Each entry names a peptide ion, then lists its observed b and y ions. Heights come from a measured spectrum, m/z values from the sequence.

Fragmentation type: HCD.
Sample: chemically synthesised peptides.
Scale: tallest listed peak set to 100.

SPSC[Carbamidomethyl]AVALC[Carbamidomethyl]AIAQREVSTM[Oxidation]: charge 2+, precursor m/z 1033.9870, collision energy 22
354.133 100 = y3 / 857.424 71 = b16^2+ / 937.441 66 = y8 /
602.260 41 = b6 / 786.381 40 = b8 / 1281.593 37 = y11 /
267.101 33 = y2 / 866.404 30 = y7 / 738.345 29 = y6 /
1130.533 29 = b11 / 673.297 25 = b7 / 1017.449 25 = b10 /
1713.841 24 = b16 / 1465.714 23 = y13 / 1050.525 23 = y9 /
951.464 14 = b18^2+ / 900.940 12 = b17^2+ / 1394.677 11 = y12 /
582.244 10 = y5 / 946.412 9 = b9 / 166.053 8 = y1 /
807.890 8 = b15^2+ / 453.201 6 = y4

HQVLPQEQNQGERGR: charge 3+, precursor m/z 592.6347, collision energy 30
755.890 100 = y13^2+ / 819.919 72 = y14^2+ / 649.813 64 = y11^2+ /
706.355 40 = y12^2+ / 266.125 29 = b2 / 478.277 9 = b4 /
365.193 9 = b3 / 472.736 7 = y8^2+ / 194.624 4 = y3^2+ /
388.242 2 = y3 / 601.287 2 = y10^2+ / 232.140 2 = y2 /
832.431 2 = b7 / 537.770 1 = b9^2+ / 703.389 1 = b6 /
175.119 1 = y1 / 537.258 1 = y9^2+ / 944.466 1 = y8

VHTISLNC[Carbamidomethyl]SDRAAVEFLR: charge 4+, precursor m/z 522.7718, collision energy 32
662.327 100 = y11^2+ / 582.312 83 = y10^2+ / 719.349 59 = y12^2+ /
564.314 56 = y4 / 175.119 49 = y1 / 435.271 44 = y3 /
734.420 35 = y6 / 237.135 29 = b2 / 538.298 28 = b5 /
481.283 22 = y8^2+ / 538.796 21 = y9^2+ / 338.182 17 = b3 /
713.349 17 = b13^2+ / 288.203 15 = y2 / 651.382 15 = b6 /
765.425 14 = b7 / 819.407 12 = y14^2+ / 584.302 11 = y15^3+ /
451.266 11 = b4 / 642.312 10 = b11^2+ / 383.216 6 = b7^2+ /
218.139 5 = y3^2+

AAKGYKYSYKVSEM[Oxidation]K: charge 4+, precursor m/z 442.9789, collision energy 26
542.945 100 = y13^3+ / 494.244 95 = y8^2+ / 575.776 94 = y9^2+ /
566.624 82 = y14^3+ / 510.223 76 = y4 / 500.246 56 = y12^3+ /
580.809 36 = b10^2+ / 420.564 34 = b11^3+ / 609.291 34 = y5 /
294.148 32 = y2 / 491.261 31 = b5 / 384.186 27 = y9^3+ /
143.081 26 = b2 / 391.713 26 = b7^2+ / 619.356 22 = b6 /
310.182 19 = b6^2+ / 749.866 19 = y12^2+ / 450.728 18 = y7^2+ /
305.149 15 = y5^2+ / 492.589 12 = b13^3+ / 369.197 11 = y6^2+ /
328.198 9 = b4 / 516.761 8 = b9^2+ / 737.386 8 = y6 /
147.113 8 = y1 / 387.541 8 = b10^3+ / 541.601 7 = b14^3+ /
426.885 6 = y10^3+ / 639.824 5 = y10^2+ / 435.229 5 = b8^2+ /
738.380 5 = b13^2+ / 423.191 5 = y3 / 1032.515 4 = b9 /
271.176 3 = b3 / 255.615 3 = y4^2+ / 630.343 3 = b11^2+ /
449.575 3 = b12^3+ / 900.450 2 = y7 / 987.482 2 = y8 /
869.452 2 = b8 / 782.420 2 = b7 / 329.832 2 = y8^3+ /
721.355 2 = y11^2+

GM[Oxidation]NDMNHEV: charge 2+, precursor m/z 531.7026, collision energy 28
858.341 100 = y7 / 205.064 52 = b2 / 744.298 30 = y6 /
629.271 27 = y5 / 498.231 20 = y4 / 384.188 14 = y3 /
319.107 14 = b3 / 434.134 9 = b4 / 503.192 8 = y8^2+ /
473.163 6 = b8^2+ / 118.086 4 = y1